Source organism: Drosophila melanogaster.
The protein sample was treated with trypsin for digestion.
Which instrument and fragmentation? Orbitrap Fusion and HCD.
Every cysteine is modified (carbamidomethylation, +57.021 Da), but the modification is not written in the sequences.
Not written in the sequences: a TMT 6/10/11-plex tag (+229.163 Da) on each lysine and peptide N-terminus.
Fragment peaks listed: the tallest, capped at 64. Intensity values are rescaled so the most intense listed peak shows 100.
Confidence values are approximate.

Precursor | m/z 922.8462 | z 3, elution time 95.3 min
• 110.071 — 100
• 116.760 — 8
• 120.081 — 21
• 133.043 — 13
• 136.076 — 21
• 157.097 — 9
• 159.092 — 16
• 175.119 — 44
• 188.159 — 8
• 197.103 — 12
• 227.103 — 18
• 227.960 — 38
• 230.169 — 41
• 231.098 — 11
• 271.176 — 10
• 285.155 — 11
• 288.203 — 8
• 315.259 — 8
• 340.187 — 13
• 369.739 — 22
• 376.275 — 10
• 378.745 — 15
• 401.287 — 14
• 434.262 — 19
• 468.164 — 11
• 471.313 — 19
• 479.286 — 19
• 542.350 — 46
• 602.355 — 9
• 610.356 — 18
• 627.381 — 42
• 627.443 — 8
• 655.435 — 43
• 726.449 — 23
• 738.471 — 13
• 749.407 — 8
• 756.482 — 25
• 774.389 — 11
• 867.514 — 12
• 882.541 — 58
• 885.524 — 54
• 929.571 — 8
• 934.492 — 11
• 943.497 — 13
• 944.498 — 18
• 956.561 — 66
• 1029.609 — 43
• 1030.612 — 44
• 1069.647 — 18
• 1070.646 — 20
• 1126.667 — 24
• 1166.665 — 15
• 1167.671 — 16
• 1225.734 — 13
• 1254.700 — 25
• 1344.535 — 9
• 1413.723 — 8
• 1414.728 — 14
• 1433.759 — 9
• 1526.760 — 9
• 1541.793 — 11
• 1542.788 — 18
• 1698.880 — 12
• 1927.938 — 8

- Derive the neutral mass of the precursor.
  The calculation (m/z − 1.00728) × 3 returns 2765.517 Da.

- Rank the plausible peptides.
  LGAAITEAIGVQCSHFGVVPEILR
Estimated probability: 0.99

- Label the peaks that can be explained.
  110.07: immonium H; 120.08: immonium F; 133.04: immonium C(cam); 157.10: int GV; 175.12: y1; 227.10: int PE; 230.17: cleaved tag; 231.10: int TE; 271.18: y2-NH3; 285.16: int GVQ; 288.20: y2; 315.26: a1; 340.19: int PEI; 401.29: y3; 471.31: b3; 542.35: b4; 610.36: y5-NH3; 627.38: y5; 627.44: a5; 655.44: b5; 726.45: y6; 738.47: b6-H2O; 756.48: b6; 867.51: b7-H2O; 882.54: y8; 885.52: b7; 956.56: b8; 1029.61: y9; 1030.61: y9+i; 1069.65: b9; 1070.65: b9+i; 1126.67: b10; 1166.67: y10; 1167.67: y10+i; 1225.73: b11; 1413.72: y12; 1414.73: y12+i; 1541.79: y13; 1542.79: y13+i

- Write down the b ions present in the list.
  b3, b4, b5, b6, b7, b8, b9, b10 and b11.

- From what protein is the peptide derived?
  Nucleolar protein 56 (Nop56, Q8IGT5), residues 101 to 124.

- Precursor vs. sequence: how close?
  Compared with the calculated m/z (922.8440), the error amounts to +2.4 ppm.

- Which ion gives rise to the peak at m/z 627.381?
  m/z 627.381, ion y5, the last 5 residues (PEILR), charge 1+.